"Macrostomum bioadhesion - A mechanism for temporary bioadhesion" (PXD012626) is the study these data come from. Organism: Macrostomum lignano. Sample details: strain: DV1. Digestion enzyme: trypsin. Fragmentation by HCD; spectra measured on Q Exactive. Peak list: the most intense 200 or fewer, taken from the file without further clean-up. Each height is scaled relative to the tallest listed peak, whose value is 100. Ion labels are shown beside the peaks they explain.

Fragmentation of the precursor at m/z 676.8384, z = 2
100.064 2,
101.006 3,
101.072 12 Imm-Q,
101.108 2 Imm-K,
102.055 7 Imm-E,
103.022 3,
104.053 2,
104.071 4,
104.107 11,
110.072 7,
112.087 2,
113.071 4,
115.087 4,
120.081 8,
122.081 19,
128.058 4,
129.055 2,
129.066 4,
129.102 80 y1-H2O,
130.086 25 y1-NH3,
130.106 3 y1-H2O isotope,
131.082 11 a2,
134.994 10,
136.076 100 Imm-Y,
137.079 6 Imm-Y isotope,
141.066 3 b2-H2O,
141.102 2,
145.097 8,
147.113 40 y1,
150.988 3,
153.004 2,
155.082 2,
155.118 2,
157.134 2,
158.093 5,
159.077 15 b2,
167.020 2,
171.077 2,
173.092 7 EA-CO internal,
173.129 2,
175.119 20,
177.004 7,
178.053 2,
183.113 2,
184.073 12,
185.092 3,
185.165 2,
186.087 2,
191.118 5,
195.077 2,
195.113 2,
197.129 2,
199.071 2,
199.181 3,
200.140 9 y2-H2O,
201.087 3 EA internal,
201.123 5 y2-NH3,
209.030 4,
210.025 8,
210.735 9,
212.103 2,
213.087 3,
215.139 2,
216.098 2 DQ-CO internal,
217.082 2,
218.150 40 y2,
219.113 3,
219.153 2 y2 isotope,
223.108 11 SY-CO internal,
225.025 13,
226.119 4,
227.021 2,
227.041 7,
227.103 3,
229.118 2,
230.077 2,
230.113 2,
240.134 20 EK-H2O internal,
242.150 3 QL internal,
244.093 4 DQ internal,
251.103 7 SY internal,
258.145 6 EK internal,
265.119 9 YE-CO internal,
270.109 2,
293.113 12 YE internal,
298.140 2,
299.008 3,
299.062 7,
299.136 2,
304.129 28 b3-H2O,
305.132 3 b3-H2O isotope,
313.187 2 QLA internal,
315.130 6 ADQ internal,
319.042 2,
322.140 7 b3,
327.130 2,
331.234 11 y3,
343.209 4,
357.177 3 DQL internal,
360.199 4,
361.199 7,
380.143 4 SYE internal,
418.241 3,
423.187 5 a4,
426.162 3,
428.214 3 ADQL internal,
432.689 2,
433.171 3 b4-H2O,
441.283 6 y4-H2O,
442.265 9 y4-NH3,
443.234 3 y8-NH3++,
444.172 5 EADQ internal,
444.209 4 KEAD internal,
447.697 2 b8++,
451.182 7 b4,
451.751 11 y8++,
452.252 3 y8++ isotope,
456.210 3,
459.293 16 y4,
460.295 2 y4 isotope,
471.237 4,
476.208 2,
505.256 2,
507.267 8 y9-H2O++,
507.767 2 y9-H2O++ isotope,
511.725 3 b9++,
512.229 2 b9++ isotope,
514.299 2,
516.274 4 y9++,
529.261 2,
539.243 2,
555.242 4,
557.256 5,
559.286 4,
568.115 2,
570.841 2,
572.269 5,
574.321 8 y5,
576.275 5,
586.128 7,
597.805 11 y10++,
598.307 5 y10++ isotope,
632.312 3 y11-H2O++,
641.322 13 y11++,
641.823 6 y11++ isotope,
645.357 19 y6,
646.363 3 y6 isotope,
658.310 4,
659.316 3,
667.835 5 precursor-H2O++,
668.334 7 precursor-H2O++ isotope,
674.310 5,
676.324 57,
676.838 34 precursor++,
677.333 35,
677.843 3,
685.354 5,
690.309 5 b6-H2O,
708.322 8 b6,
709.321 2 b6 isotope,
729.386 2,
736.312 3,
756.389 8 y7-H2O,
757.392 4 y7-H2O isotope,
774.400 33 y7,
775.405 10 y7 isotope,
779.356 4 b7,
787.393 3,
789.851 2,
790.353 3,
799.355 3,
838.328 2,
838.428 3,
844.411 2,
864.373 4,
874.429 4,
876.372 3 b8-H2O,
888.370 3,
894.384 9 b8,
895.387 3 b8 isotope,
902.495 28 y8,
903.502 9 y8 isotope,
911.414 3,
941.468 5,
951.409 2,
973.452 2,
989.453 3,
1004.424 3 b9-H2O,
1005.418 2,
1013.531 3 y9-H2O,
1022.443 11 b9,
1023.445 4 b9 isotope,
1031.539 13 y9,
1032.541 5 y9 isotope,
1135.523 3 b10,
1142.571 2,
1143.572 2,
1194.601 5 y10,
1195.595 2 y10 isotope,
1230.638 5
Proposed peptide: ASYEKEADQLAK
Assignment confidence: 0.99
Calculated mass: 1351.6620 Da; Matched intensity: 63%; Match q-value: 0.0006; Neutral mass: 1351.662 Da; Stretches of unproven order: none